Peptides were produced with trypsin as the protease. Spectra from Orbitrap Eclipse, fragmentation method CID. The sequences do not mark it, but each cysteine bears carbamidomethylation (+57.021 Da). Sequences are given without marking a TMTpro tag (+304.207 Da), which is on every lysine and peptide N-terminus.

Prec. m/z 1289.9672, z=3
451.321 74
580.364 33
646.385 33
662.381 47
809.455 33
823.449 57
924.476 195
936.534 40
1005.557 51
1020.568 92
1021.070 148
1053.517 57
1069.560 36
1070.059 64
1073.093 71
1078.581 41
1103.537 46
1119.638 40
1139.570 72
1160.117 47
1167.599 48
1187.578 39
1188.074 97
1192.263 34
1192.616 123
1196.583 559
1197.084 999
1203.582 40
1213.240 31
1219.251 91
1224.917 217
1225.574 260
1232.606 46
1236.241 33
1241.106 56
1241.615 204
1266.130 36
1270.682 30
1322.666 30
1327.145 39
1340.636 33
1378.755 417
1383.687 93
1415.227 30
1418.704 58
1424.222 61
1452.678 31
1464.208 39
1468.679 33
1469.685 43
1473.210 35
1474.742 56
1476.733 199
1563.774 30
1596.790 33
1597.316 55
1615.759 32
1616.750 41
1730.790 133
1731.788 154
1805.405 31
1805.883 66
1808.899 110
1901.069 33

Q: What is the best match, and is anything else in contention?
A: NNIYDEGDNLYDNKDPYIS(ph)INEEK
Match confidence: high

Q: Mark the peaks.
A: 451.321 y1, 580.364 y2, 646.385 b3, 662.381 internal DNK, 809.455 b4, 823.449 y4, 924.476 b5, 936.534 y5, 1005.557 y6-H3PO4, 1020.568 y12-H3PO4²⁺, 1021.070 y12-H3PO4²⁺ M+1, 1053.517 b6, 1069.560 y12²⁺, 1070.059 y12²⁺ M+1, 1103.537 y6, 1187.578 b15-H2O²⁺, 1188.074 b15-NH3²⁺, 1196.583 b15²⁺, 1197.084 b15²⁺ M+1, 1225.574 b8, 1378.755 y9-H3PO4, 1464.208 y19-NH3²⁺, 1476.733 y9, 1615.759 b11, 1616.750 b11 M+1, 1730.790 b12, 1731.788 b12 M+1